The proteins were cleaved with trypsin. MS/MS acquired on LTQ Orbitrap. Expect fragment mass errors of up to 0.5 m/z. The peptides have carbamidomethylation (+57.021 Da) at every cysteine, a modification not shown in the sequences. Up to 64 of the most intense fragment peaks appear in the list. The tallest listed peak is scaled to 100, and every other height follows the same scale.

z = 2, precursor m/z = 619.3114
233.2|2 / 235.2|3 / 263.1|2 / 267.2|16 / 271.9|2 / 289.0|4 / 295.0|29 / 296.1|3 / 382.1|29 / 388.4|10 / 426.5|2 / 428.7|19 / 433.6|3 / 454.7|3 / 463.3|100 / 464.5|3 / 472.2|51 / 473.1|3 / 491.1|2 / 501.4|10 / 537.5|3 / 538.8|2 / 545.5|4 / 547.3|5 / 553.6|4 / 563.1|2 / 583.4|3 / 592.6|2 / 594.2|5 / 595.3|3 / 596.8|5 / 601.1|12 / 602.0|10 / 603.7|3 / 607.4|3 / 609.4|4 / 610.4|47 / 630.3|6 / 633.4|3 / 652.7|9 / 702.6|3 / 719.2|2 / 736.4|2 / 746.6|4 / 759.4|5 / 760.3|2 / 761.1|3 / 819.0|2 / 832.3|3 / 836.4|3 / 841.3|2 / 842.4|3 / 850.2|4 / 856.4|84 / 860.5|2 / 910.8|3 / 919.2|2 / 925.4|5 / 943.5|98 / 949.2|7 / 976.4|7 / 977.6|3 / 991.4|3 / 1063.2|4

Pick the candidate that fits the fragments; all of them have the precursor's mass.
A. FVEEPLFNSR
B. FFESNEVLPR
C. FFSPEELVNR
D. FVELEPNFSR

C = FFSPEELVNR.

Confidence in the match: high
What each peak is: a2 (267.2), b2 (295.0), b3 (382.1), y3 (388.4), y7^2+ (428.7), y8-18^2+ (463.3), y8^2+ (472.2), y4 (501.4), precursor-18^2+ (610.4), y5 (630.3), b6-18 (719.2), y6 (759.4), y6 iso1 (760.3), b7-18 (832.3), y7 (856.4), y8-18 (925.4), y8 (943.5)